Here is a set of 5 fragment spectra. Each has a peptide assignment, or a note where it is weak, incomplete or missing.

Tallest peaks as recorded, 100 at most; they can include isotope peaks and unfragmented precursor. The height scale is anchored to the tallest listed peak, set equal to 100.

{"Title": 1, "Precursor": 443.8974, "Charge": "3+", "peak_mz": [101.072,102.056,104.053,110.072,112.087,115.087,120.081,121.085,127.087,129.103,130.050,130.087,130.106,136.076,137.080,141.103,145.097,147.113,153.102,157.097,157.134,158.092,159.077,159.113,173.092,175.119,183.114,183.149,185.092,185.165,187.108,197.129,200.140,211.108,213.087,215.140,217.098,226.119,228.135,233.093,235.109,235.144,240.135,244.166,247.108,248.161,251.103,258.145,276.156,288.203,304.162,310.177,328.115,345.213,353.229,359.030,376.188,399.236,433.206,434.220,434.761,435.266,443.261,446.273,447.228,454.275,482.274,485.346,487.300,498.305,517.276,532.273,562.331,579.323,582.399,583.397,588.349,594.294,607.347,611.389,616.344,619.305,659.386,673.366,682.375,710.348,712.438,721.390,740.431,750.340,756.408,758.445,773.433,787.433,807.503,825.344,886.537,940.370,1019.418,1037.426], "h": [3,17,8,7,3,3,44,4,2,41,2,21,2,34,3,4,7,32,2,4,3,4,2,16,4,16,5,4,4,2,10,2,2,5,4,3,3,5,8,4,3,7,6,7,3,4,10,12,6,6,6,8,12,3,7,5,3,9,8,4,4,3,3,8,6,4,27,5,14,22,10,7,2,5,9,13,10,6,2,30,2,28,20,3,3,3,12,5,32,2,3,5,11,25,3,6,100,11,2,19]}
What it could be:
1. RPVEPMSVEER at M+1, 0.90
Modifications: none; Monoisotopic mass: 1327.6554 Da; Taxon: Trypanosoma brucei
Peaks accounted for: 102.056: imm. E | 104.053: imm. M | 112.087: imm. R-NH3 | 158.092: y1-NH3 | 175.119: y1 | 304.162: y2 | 353.229: b3 | 433.206: y3 | 454.275: a4 | 482.274: b4 | 532.273: y4 | 579.323: b5 | 619.305: y5 | 750.340: y6

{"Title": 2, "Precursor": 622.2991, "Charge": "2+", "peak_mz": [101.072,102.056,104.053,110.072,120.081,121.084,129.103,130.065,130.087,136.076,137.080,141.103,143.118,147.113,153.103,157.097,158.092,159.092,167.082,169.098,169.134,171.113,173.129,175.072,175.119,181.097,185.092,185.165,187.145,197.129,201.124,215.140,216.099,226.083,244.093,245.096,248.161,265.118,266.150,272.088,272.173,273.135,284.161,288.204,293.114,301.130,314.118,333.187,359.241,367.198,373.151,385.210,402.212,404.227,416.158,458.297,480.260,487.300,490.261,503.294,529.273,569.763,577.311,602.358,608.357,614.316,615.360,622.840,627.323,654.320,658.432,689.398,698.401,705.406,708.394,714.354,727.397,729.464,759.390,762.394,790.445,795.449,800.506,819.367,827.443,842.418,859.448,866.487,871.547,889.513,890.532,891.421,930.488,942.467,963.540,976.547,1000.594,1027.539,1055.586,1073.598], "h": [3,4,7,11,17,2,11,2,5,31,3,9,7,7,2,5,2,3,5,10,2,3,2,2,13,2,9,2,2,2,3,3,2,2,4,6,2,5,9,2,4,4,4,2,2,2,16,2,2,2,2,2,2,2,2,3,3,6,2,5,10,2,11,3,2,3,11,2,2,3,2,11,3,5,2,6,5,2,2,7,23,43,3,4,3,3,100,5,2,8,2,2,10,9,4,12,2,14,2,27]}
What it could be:
1. NWDISHDLSR at M+1, 0.80
Peaks accounted for: 110.072: imm. H | 158.092: y1-NH3 | 159.092: imm. W | 175.119: y1 | 273.135: a2 | 301.130: b2 | 416.158: b3 | 490.261: y4 | 627.323: y5 | 714.354: y6 | 827.443: y7 | 942.467: y8

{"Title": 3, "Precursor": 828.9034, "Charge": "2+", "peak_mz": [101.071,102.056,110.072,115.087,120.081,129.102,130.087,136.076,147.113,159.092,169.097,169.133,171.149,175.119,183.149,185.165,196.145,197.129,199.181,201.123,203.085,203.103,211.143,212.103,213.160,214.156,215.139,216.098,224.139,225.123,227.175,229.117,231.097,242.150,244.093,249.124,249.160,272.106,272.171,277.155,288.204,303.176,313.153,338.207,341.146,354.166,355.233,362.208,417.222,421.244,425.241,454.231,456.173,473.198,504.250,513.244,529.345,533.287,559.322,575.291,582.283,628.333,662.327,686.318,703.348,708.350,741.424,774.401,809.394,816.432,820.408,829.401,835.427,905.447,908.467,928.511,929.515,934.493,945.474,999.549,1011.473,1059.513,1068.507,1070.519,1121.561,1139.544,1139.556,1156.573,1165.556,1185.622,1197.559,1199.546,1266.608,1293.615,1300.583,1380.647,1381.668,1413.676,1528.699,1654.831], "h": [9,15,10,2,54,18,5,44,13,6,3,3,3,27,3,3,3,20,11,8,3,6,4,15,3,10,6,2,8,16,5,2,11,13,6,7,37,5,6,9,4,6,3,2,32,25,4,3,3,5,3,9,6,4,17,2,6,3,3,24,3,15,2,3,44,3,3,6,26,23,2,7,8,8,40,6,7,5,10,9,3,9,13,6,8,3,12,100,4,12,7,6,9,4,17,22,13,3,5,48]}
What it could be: no confident match

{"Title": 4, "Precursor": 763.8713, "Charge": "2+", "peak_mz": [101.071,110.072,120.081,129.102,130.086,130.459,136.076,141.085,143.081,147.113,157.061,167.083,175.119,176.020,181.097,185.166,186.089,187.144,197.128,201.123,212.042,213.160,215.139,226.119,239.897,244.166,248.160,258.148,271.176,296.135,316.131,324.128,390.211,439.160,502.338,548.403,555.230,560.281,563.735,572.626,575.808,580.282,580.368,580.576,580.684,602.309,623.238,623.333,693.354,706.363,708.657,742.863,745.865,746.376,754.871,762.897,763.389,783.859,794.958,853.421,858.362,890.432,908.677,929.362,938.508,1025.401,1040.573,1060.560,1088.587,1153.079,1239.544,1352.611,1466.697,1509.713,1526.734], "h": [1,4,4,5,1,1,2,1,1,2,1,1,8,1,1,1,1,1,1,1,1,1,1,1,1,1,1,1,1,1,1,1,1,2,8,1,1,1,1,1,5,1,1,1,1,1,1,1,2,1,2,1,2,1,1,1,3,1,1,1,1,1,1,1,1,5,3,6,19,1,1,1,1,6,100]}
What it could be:
1. (+27.99)-SAHDWREDTLIR, 0.25
2. S(+27.99)AHDWREDTLIR, 0.15
Too few site-determining ions to place the modification firmly.
Peaks accounted for, assuming the first: 110.072: imm. H | 175.119: y1 | 271.176: y2-NH3 | 296.135: a3 | 324.128: b3 | 439.160: b4 | 502.338: y4 | 563.735: b9++ | 602.309: y9++ | 706.363: y11++ | 754.871: precursor-H2O++ | 1025.401: b8 | 1088.587: y8 | 1239.544: b10 | 1352.611: b11 | 1526.734: precursor

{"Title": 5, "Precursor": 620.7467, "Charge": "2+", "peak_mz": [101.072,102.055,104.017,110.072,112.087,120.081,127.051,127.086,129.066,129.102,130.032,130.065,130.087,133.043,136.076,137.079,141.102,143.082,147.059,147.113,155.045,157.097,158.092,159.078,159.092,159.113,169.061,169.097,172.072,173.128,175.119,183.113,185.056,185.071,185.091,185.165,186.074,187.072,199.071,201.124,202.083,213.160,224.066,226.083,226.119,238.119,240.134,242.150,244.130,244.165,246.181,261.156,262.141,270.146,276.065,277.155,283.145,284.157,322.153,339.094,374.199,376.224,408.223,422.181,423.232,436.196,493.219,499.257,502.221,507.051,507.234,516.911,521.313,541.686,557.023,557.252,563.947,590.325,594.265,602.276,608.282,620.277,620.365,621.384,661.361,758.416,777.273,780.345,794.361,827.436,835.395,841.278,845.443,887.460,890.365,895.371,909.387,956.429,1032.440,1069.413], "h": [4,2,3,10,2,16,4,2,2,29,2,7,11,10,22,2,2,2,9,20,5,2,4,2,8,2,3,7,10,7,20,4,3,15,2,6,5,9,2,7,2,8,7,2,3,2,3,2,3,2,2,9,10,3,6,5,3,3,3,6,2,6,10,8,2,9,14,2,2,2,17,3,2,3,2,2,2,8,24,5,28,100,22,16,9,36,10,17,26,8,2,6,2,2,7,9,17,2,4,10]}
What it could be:
1. GNC(+57.02)DWTASC(+71.04)R, 0.90
Modifications: carbamidomethylation on C3 and propionamide on C9; Monoisotopic mass: 1239.4761 Da; Error: +2.2 ppm; Taxon: Trypanosoma brucei
Peaks accounted for: 112.087: imm. R-NH3 | 133.043: imm. C(cam) | 155.045: b2-NH3 | 158.092: y1-NH3 | 159.092: imm. W | 172.072: b2 | 175.119: y1 | 436.196: y3 | 507.234: y4 | 608.282: y5 | 794.361: y6 | 909.387: y7 | 1069.413: y8

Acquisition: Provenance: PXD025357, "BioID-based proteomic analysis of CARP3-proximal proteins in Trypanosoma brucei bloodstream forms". Biological source: Trypanosoma brucei. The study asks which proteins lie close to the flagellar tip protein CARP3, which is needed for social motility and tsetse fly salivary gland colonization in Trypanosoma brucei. Digest: trypsin. The mass spectrometer was Q Exactive. Multiply charged fragments may be listed at their singly charged m/z, since the data were charge-deconvoluted.